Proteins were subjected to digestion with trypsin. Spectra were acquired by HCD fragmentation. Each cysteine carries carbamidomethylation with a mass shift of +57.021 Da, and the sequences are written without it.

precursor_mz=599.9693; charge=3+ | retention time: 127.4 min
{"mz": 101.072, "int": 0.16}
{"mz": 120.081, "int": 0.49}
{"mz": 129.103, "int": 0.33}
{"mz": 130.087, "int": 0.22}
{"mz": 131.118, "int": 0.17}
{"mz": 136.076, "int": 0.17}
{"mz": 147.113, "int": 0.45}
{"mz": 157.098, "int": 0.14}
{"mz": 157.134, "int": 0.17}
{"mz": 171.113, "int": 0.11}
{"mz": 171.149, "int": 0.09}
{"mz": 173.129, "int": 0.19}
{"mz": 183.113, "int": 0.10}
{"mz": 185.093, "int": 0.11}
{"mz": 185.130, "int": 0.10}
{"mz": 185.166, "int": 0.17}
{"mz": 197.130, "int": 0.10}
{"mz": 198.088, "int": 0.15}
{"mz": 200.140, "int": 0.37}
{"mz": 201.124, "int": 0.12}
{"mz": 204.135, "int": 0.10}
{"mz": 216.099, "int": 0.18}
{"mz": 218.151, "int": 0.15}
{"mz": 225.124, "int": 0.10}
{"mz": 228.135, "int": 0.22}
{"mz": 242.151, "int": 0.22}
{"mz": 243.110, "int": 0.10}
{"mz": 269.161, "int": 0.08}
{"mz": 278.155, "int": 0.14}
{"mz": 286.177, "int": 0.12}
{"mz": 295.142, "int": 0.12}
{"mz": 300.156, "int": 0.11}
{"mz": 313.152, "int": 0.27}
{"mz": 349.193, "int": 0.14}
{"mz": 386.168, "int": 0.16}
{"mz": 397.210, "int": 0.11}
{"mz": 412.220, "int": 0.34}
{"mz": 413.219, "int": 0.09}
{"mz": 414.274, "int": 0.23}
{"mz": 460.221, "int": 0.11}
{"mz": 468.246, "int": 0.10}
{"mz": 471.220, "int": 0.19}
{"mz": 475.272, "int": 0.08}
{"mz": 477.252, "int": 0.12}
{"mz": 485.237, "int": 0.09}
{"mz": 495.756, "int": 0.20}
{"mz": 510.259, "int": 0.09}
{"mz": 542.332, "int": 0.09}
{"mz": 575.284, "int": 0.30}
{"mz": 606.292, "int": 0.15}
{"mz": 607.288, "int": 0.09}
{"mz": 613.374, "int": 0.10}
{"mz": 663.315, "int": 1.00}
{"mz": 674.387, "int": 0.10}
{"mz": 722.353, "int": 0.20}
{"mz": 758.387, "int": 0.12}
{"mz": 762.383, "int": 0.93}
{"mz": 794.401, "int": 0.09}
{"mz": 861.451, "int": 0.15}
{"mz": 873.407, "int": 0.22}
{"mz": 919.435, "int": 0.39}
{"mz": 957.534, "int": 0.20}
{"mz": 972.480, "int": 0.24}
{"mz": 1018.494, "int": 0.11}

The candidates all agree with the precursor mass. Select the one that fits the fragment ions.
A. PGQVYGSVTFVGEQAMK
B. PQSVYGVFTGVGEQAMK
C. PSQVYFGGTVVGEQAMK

PSQVYFGGTVVGEQAMK, listed as C. Ion matches (b and y): 8 for A, 10 for B and 13 for C.

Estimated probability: 0.99
Ions assigned:
ion	m/z
y6	663.315
y7	762.383
immonium F	120.081
y1	147.113
b9-H2O	919.435
int(QV-CO)	200.140
b4	412.220
y1-H2O	129.103
b5	575.284
b3	313.152
int(QV)	228.135
y1-NH3	130.087
b6	722.353
int(TV-CO)	173.129
int(SQ)	216.099
immonium Y	136.076
int(GEQA)	386.168
immonium Q	101.072
y8	861.451
y5	606.292
int(SQ-H2O)	198.088
y2	278.155
y3	349.193
a2	157.098
b3-H2O	295.142
int(TV)	201.124
y4	477.252
y4-NH3	460.221
b10-H2O	1018.494
b2	185.093
int(TV-H2O)	183.113